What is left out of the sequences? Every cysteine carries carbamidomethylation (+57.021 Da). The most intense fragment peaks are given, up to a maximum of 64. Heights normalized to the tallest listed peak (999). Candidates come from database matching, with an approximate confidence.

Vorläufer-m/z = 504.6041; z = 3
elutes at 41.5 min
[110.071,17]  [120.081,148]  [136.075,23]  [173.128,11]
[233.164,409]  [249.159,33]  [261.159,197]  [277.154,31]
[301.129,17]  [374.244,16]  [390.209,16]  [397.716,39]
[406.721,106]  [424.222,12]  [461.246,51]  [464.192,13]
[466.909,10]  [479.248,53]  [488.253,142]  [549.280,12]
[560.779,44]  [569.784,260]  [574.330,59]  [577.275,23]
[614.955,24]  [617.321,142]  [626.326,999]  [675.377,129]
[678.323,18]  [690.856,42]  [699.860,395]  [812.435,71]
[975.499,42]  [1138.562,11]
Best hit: LFLYYHTLANTR
Match confidence: 99%
Mods: none
Calculated mass: 1510.7932 Da
Precursor error: -1.8 ppm
Explained intensity: 98%
Backbone bonds with an ion: 9 of 11
Neutral mass: 1510.790 Da
Stretches of unproven order: N10-R12
Peaks accounted for: 390.21 -> y3, 461.25 -> y4, 574.33 -> y5, 675.38 -> y6, 812.44 -> y7, 406.72 -> y7²⁺, 975.50 -> y8, 488.25 -> y8²⁺, 1138.56 -> y9, 569.78 -> y9²⁺, 626.33 -> y10²⁺, 699.86 -> y11²⁺, 466.91 -> y11³⁺, 261.16 -> b2, 374.24 -> b3, 397.72 -> y7-H2O²⁺, 479.25 -> y8-H2O²⁺, 560.78 -> y9-H2O²⁺, 617.32 -> y10-H2O²⁺, 690.86 -> y11-H2O²⁺, 233.16 -> a2, 249.16 -> int LY-CO, 277.15 -> int LY, 301.13 -> int YH, 424.22 -> int FLY, 464.19 -> int YYH, 577.28 -> int LYYH, 110.07 -> imm H, 120.08 -> imm F, 136.08 -> imm Y

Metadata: Recorded for this sample: run type: standard. Spectra were acquired by HCD fragmentation. Origin: chemical peptide synthesis.